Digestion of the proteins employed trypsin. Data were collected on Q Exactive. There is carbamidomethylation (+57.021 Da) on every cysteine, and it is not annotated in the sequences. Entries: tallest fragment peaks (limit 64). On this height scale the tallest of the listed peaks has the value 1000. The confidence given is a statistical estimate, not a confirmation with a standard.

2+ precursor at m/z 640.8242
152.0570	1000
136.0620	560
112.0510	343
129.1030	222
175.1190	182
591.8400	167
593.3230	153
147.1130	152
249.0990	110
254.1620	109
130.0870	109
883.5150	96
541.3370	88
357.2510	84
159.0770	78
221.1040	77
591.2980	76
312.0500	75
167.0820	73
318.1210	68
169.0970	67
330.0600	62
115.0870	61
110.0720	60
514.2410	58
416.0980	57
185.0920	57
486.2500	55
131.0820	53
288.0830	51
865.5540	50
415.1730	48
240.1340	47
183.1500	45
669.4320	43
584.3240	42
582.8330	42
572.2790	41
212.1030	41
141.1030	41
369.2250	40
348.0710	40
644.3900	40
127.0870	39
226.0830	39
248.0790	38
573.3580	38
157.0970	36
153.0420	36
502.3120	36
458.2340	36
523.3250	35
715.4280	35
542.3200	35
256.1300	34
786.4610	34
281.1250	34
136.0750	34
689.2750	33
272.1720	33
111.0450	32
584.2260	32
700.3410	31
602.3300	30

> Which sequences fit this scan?
1. (-17.03)-QHS(+79.97)PVKPSPLK (confident)

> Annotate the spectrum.
  110.0720 immonium H
  129.1030 y1-H2O
  130.0870 y1-NH3
  147.1130 y1
  221.1040 a2
  249.0990 b2
  318.1210 b3-H3PO4
  357.2510 y3
  415.1730 b4-H3PO4
  416.0980 b3
  514.2410 b5-H3PO4
  523.3250 y5-H2O
  541.3370 y5
  591.8400 precursor-H3PO4++
  669.4320 y6
  865.5540 y8